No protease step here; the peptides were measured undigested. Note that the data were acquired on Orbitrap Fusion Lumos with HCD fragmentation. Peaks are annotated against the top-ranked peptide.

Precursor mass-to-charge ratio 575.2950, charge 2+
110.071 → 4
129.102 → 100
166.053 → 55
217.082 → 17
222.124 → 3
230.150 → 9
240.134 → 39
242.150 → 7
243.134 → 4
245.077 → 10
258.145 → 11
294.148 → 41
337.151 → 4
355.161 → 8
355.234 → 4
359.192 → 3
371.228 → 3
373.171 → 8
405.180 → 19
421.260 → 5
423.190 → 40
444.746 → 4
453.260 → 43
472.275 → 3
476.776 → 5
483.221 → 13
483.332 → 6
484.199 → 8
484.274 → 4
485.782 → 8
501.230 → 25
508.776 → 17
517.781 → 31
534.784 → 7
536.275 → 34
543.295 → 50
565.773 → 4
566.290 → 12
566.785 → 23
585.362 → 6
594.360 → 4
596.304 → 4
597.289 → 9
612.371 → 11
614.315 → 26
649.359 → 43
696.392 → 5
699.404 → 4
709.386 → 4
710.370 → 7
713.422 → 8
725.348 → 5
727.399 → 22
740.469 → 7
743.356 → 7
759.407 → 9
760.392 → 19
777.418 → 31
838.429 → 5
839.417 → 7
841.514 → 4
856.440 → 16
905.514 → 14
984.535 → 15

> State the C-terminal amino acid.
Methionine, M.

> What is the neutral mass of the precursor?
Result 1148.575 Da; calc: (m/z − 1.00728) × 2.

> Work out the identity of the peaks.
y1 at 166.053, a2 at 217.082, y2-CH4SO at 230.150, internal EK-H2O at 240.134, internal QL at 242.150, internal IE at 243.134, b2 at 245.077, internal EK at 258.145, y2 at 294.148, b3-H2O at 355.161, internal QLI at 355.234, y3-CH4SO at 359.192, internal IEK at 371.228, b3 at 373.171, y3-H2O at 405.180, y7-CH4SO++ at 421.260, y3 at 423.190, y7-NH3++ at 444.746, y7++ at 453.260, y4-CH4SO at 472.275, b4-H2O at 483.221, internal KQLI at 483.332, b4-NH3 at 484.199, internal QLIE at 484.274, y8-CH4SO++ at 485.782, b4 at 501.230, y8-H2O++ at 508.776, y8++ at 517.781, y4 at 536.275, parent-CH4SO++ at 543.295, parent-H2O++ at 566.290, parent-NH3++ at 566.785, y5-CH4SO at 585.362, b5-H2O at 596.304, b5-NH3 at 597.289, b5 at 614.315, y5 at 649.359, a6 at 699.404, b6-H2O at 709.386, b6-NH3 at 710.370, y6-CH4SO at 713.422, b6 at 727.399, y6-H2O at 759.407, y6-NH3 at 760.392, y6 at 777.418, b7-H2O at 838.429, b7-NH3 at 839.417, y7-CH4SO at 841.514, b7 at 856.440, y7 at 905.514, b8 at 984.535

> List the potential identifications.
DEKQLIEKM(+15.99), 99%